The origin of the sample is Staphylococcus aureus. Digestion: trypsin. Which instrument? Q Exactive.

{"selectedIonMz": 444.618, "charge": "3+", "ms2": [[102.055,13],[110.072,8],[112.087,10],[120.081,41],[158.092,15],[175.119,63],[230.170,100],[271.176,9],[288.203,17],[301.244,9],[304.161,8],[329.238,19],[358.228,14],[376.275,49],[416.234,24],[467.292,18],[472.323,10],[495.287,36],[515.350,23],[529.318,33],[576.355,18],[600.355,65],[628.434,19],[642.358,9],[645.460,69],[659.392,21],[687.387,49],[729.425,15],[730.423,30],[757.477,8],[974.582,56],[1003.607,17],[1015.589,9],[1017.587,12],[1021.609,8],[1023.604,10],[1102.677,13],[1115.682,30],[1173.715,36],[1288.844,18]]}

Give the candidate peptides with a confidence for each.
(tmt)-VTQELRK(tmt) (very likely, 90%)

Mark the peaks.
imm(E) at 102.06, imm(R-NH3) at 112.09, whole tag at 230.17, a1 at 301.24, b1 at 329.24, y1 at 376.28, y2-NH3 at 515.35, y3-NH3 at 628.43, y3 at 645.46, a4 at 659.39, b4 at 687.39, y4-NH3 at 757.48, y6 at 1003.61

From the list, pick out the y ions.
y1, y3 and y6.

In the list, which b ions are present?
b1 and b4.

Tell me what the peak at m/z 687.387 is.
The ion b4 accounts for m/z 687.387: the first 4 residues (VTQE), charge 1+.

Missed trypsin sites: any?
1, C-terminal to R6.